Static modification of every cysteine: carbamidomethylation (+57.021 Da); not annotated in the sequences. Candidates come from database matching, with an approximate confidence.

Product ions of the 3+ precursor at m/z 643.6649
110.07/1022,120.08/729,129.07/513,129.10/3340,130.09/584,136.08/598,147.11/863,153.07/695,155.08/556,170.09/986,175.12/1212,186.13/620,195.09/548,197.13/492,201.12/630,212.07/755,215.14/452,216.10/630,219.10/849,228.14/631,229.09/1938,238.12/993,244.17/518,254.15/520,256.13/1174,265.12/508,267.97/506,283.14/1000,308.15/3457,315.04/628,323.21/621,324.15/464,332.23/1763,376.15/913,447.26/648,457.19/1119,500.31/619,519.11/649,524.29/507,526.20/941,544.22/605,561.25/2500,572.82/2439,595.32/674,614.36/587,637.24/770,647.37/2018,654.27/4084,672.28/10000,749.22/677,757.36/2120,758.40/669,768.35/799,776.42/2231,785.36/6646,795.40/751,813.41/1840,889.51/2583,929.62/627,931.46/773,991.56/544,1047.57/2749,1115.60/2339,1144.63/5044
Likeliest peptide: HGFDSQLPGTLETVN[Deamidated]GKK (prob. 0.99)
Modifications: deamidation on N15
Formula: C84H133N23O29
Cleavages seen: 12 of 17
Organism: Homo sapiens
Measured neutral mass: 1927.973 Da
Peak annotations:
110.07/1022 <H immonium>,120.08/729 <F immonium>,129.07/513 <?>,129.10/3340 <y1-H2O>,130.09/584 <y1-NH3>,136.08/598 <?>,147.11/863 <y1>,153.07/695 <?>,155.08/556 <internal-PG>,170.09/986 <?>,175.12/1212 <?>,186.13/620 <internal-GK>,195.09/548 <b2>,197.13/492 <internal-TL-H2O>,201.12/630 <internal-TV>,212.07/755 <?>,215.14/452 <internal-TL>,216.10/630 <internal-SQ>,219.10/849 <?>,228.14/631 <?>,229.09/1938 <b4++>,238.12/993 <internal-PGT-H2O>,244.17/518 <?>,254.15/520 <?>,256.13/1174 <internal-PGT>,265.12/508 <?>,267.97/506 <?>,283.14/1000 <?>,308.15/3457 <?>,315.04/628 <?>,323.21/621 <?>,324.15/464 <b3-H2O>,332.23/1763 <y3>,376.15/913 <?>,447.26/648 <y4>,457.19/1119 <b4>,500.31/619 <?>,519.11/649 <?>,524.29/507 <y10++>,526.20/941 <b5-H2O>,544.22/605 <b5>,561.25/2500 <?>,572.82/2439 <y11++>,595.32/674 <?>,614.36/587 <?>,637.24/770 <?>,647.37/2018 <y6>,654.27/4084 <b6-H2O>,672.28/10000 <b6>,749.22/677 <?>,757.36/2120 <a7>,758.40/669 <?>,768.35/799 <?>,776.42/2231 <y7>,785.36/6646 <b7>,795.40/751 <?>,813.41/1840 <?>,889.51/2583 <y8>,929.62/627 <?>,931.46/773 <?>,991.56/544 <?>,1047.57/2749 <y10>,1115.60/2339 <?>,1144.63/5044 <y11>

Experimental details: Species: Homo sapiens. Precursor fragmentation: HCD.